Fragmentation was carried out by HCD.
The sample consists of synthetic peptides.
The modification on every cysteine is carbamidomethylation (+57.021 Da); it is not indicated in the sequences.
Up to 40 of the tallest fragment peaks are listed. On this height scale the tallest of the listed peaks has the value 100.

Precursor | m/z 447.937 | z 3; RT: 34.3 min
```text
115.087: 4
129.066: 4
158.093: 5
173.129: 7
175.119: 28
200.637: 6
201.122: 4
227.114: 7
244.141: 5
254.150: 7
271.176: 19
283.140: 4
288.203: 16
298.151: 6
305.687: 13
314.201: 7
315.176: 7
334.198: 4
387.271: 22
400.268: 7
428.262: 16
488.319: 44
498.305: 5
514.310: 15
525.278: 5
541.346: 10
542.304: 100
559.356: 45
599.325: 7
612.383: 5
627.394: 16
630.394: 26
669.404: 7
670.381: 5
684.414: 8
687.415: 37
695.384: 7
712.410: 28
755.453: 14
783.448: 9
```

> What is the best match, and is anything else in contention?
SRALNLGAATVLR, probability 99%

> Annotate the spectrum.
- 542.304: b5
- 559.356: y5
- 488.319: y4
- 687.415: y7
- 712.410: b7
- 175.119: y1
- 630.394: y6
- 387.271: y3
- 271.176: y2-NH3
- 288.203: y2
- 428.262: b4
- 514.310: a5
- 755.453: a8
- 541.346: y5-H2O
- 783.448: b8
- 684.414: a7
- 400.268: a4
- 227.114: b2-NH3
- 669.404: y7-H2O
- 695.384: b7-NH3
- 173.129: int TV-CO
- 315.176: b3
- 298.151: b3-NH3
- 158.093: b3(2+)
- 525.278: b5-NH3
- 612.383: y6-H2O
- 244.141: b2
- 201.122: int TV
- 129.066: int GA

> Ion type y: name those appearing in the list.
y1, y2, y3, y4, y5, y6 and y7.

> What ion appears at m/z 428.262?
m/z 428.262 represents b4, namely the first 4 residues (SRAL), charge 1+.